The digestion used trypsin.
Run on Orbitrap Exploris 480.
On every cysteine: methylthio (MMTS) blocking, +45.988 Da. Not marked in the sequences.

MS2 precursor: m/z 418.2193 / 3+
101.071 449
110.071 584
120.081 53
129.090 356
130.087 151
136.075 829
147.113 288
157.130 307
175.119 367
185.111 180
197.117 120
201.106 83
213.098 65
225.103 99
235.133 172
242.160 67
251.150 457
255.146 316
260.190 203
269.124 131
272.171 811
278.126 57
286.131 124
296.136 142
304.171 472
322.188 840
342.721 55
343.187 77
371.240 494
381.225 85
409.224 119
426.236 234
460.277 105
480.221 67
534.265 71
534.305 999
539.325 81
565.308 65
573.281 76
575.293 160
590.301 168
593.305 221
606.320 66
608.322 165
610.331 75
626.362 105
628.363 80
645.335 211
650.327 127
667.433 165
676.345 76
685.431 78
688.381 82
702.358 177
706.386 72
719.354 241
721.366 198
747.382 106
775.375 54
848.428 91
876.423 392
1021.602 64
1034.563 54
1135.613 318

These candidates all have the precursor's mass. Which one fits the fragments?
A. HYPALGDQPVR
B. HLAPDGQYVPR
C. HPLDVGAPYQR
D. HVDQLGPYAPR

B - HLAPDGQYVPR.

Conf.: confident, 99%
Fragment matches: 534.31 y(4); 322.19 b(3); 136.08 imm. Y; 272.17 y(2); 110.07 imm. H; 371.24 y(3); 251.15 b(2); 101.07 imm. Q; 175.12 y(1); 255.15 y(2)-NH3; 719.35 b(7); 645.34 y(5)-NH3; 702.36 y(6)-NH3; 573.28 b(6)-H2O; 534.27 b(5)
Likely interfering peptide: LTRPASYAEIK (3+), giving 147.11 y(1); 460.28 y(4); 626.36 b(6); 1034.56 y(9); 1135.61 y(10)